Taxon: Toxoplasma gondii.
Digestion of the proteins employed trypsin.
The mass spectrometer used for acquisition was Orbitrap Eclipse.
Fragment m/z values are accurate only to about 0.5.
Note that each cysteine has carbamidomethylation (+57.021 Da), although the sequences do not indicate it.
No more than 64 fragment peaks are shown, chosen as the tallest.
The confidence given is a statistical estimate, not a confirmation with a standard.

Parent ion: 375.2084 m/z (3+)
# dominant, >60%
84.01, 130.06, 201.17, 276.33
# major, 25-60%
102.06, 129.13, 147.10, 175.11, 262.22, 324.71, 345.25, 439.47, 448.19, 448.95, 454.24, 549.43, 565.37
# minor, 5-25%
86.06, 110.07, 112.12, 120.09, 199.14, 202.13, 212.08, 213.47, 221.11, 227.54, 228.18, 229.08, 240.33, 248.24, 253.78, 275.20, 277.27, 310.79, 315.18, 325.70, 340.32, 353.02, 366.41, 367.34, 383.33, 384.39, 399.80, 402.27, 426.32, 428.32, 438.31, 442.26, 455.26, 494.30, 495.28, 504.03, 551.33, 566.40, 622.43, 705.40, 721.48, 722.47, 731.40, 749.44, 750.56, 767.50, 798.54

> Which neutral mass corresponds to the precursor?
First m/z − 1.00728, then × 3: 1122.603 Da.

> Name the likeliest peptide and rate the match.
VEPERAPPTK (99%)

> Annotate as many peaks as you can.
y1-H2O = 129.13; y1 = 147.10; a2 = 201.17; b2 = 229.08; y2 = 248.24; y3 = 345.25; y7 2+ = 399.80; y4 = 442.26; y8 2+ = 448.19; y7 = 798.54

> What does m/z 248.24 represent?
m/z 248.24 = y2; the last 2 residues (TK), charge 1+.

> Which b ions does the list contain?
b2.